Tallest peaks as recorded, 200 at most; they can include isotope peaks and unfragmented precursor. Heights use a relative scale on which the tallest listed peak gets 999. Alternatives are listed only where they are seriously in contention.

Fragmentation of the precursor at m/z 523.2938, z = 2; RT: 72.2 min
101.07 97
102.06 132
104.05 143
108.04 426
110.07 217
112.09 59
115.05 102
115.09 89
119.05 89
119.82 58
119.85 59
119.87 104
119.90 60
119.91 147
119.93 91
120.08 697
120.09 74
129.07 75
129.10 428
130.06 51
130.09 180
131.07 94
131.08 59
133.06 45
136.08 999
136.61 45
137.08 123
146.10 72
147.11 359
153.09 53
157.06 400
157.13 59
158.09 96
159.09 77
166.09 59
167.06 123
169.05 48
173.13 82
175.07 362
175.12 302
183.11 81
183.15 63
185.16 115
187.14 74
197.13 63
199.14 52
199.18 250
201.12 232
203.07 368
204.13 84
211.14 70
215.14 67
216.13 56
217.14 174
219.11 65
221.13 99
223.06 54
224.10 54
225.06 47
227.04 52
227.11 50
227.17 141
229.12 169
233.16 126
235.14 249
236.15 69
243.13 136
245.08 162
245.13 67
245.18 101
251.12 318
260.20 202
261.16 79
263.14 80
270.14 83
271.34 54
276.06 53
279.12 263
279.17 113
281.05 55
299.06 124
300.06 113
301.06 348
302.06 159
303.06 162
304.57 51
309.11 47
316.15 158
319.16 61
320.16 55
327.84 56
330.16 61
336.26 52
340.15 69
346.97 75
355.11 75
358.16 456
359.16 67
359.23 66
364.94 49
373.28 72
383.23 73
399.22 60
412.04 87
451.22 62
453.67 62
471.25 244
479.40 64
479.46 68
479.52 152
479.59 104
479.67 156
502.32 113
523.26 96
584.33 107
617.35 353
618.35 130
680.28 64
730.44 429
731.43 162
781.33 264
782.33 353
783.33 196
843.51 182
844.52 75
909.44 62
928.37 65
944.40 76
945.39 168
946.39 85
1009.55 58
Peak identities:
- 147.11: y1 +K
- 260.20: y2 +I
- 373.28: y3 +L
- 502.32: y4 +E
- 617.35: y5 +D
- 730.44: y6 +L
- 843.51: y7 +L
- 203.07: b2 +SD
- 316.15: b3 +L
- 129.10: y1-H2O
- 130.09: y1-NH3
- 175.07: a2
- 102.06: imm(E)
- 618.35: y5 13C
- 731.43: y6 13C
Hits: {"SDLLDELIK": 0.99}
Elemental formula: C46H80N10O17
Error: +2.6 ppm
Explained intensity: 20%
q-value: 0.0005
Source protein: Transcriptional regulator Kaiso (ZBTB33, Q86T24)
Protein positions: 95-103
Organism: Homo sapiens

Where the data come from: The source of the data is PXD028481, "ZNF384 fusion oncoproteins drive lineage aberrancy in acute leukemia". Sample source (organism): Homo sapiens. Protease for the digest: trypsin. The peptide ions were fragmented by HCD; the mass spectrometer was Q Exactive.